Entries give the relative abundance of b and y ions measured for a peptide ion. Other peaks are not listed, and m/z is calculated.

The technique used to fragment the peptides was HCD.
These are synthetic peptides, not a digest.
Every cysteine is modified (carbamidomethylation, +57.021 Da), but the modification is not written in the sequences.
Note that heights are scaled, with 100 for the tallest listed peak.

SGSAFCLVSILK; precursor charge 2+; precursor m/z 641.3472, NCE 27
145.061,13 "b2"
147.113,17 "y1"
232.093,31 "b3"
260.197,21 "y2"
303.130,20 "b4"
373.281,7 "y3"
416.752,4 "y7^2+"
450.198,12 "b5"
460.313,48 "y4"
490.286,27 "y8^2+"
525.804,5 "y9^2+"
559.381,26 "y5"
569.320,6 "y10^2+"
610.229,3 "b6"
672.465,35 "y6"
723.313,5 "b7"
822.381,6 "b8"
832.496,100 "y7"
979.565,92 "y8"
1050.602,24 "y9"
1135.582,1 "b11"
1137.634,7 "y10"

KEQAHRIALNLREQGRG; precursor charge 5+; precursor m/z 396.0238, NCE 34
232.140,2 "y2"
250.805,2 "b6^3+"
258.145,2 "b2"
288.500,2 "b7^3+"
289.162,11 "y3"
312.179,3 "b8^3+"
351.686,17 "y6^2+"
375.704,7 "b6^2+"
386.203,5 "b3"
408.228,48 "y7^2+"
417.220,11 "y4"
432.246,4 "b7^2+"
457.241,13 "b4"
461.604,20 "y12^3+"
465.249,100 "y8^2+"
467.764,14 "b8^2+"
507.290,35 "y13^3+"
521.791,19 "y9^2+"
524.307,4 "b9^2+"
530.969,28 "y14^3+"
546.263,13 "y5"
557.310,11 "y10^2+"
573.656,6 "y15^3+"
581.328,2 "b10^2+"
594.299,2 "b5"
613.852,6 "y11^2+"

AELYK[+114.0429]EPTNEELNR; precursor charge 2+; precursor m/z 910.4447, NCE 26
175.119,3 "y1"
201.087,8 "b2"
289.162,3 "y2"
314.171,21 "b3"
402.246,4 "y3"
473.237,1 "b7^2+"
477.234,7 "b4"
531.289,4 "y4"
660.331,4 "y5"
672.331,16 "y10^2+"
719.372,21 "b5"
753.863,26 "y11^2+"
774.374,3 "y6"
810.405,24 "y12^2+"
848.415,28 "b6"
874.926,1 "y13^2+"
875.422,4 "y7"
972.474,100 "y8"
1101.517,60 "y9"
1160.558,2 "b9"
1343.655,20 "y10"
1506.718,4 "y11"

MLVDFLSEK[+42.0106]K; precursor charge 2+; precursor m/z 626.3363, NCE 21
147.113,10 "y1"
245.132,91 "b2"
317.218,7 "y2"
344.200,30 "b3"
446.261,3 "y3"
459.227,13 "b4"
504.274,67 "y8^2+"
533.293,26 "y4"
560.816,11 "y9^2+"
606.296,13 "b5"
646.377,26 "y5"
719.380,8 "b6"
793.445,23 "y6"
908.472,100 "y7"
1007.541,97 "y8"
1105.560,6 "b9"
1120.625,9 "y9"

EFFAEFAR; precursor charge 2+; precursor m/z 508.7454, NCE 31
175.119,23 "y1"
246.156,11 "y2"
277.118,20 "b2"
297.156,2 "y5^2+"
370.690,8 "y6^2+"
393.224,44 "y3"
424.187,2 "b3"
495.224,2 "b4"
522.267,69 "y4"
593.304,100 "y5"
740.373,86 "y6"
887.441,3 "y7"

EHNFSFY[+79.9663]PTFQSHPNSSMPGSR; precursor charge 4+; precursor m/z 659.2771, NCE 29
175.119,3 "y1"
208.616,7 "y4^2+"
267.109,11 "b2"
319.172,2 "y3"
381.152,7 "b3"
416.225,28 "y4"
466.716,13 "y9^2+"
503.179,7 "b7^2+"
528.220,10 "b4"
535.246,4 "y10^2+"
543.919,32 "y15^3+"
547.266,3 "y5"
578.762,9 "y11^2+"
615.252,11 "b5"
624.929,5 "y16^3+"
634.298,11 "y6"
642.791,10 "y12^2+"
716.325,45 "y13^2+"
721.330,4 "y7"
762.321,24 "b6"
766.849,22 "y14^2+"
815.376,100 "y15^2+"
835.373,5 "y8"
932.425,37 "y9"
936.890,8 "y16^2+"
1005.350,18 "b7"
1069.484,5 "y10"
1156.516,5 "y11"

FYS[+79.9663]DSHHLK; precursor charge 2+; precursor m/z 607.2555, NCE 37
147.113,88 "y1"
260.197,68 "y2"
311.139,38 "b2"
311.177,12 "y5^2+"
397.256,100 "y3"
534.315,37 "y4"
621.347,73 "y5"
736.374,25 "y6"
903.372,20 "y7"

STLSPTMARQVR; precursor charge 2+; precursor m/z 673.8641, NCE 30
175.119,100 "y1"
189.087,32 "b2"
302.171,11 "b3"
389.203,26 "b4"
479.766,53 "y8^2+"
523.282,26 "y9^2+"
579.824,26 "y10^2+"
945.482,11 "b9"
958.525,32 "y8"
1045.557,21 "y9"
1172.609,47 "b11"